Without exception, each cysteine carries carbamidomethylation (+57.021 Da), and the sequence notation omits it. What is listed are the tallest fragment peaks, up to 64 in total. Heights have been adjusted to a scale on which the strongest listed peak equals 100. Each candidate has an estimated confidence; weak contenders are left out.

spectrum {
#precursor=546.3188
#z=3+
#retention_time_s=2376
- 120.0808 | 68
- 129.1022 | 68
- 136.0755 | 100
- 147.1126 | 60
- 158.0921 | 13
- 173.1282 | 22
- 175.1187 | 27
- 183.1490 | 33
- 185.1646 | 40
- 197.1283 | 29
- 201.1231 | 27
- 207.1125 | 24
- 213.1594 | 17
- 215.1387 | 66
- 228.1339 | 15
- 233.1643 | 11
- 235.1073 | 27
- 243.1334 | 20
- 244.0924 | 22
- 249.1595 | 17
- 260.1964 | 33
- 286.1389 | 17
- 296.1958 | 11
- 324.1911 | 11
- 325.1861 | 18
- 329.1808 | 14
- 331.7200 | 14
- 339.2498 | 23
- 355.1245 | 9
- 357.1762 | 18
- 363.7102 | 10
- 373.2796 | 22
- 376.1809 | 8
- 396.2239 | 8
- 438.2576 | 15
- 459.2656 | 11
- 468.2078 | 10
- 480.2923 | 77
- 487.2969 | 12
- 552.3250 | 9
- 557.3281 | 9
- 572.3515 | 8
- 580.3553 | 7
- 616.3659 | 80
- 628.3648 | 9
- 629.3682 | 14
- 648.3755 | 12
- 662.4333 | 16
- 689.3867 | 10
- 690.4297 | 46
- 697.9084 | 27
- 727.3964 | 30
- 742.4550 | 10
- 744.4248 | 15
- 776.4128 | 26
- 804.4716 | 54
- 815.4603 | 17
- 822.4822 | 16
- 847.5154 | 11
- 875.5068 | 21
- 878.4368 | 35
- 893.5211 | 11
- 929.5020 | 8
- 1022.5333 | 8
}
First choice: ELVRPINAQAGDLLK
Estimated probability: 99%
Modifications: none
Formula: C72H125N21O22
Calculated mass: 1635.9308 Da
Explained intensity: 56%
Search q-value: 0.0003
Observed mass: 1635.935 Da
Annotation: {"y6": 616.3659, "b4-18": 480.2923, "y1-18": 129.1022, "a2": 215.1387, "y1": 147.1126, "b7-18": 804.4716, "b6-18": 690.4297, "internal-LV-28": 185.1646, "y2": 260.1964, "y7-17": 727.3964, "y13^2": 697.9084, "y3": 373.2796, "internal-AGD": 244.0924, "b8-18": 875.5068, "b2": 243.1334, "internal-PIN": 325.1861, "internal-AGDL": 357.1762, "y8": 815.4603, "internal-LV": 213.1594, "internal-GDL": 286.1389, "b7": 822.4822, "internal-IN": 228.1339, "y7": 744.4248, "b8-18^2": 438.2576, "y12^2": 648.3755, "b3-18": 324.1911, "b8": 893.5211, "y7-18^2": 363.7102, "y9": 929.5020, "internal-PINA": 396.2239}

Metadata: The proteins underwent trypsin digestion. MS/MS acquired on Q Exactive HF.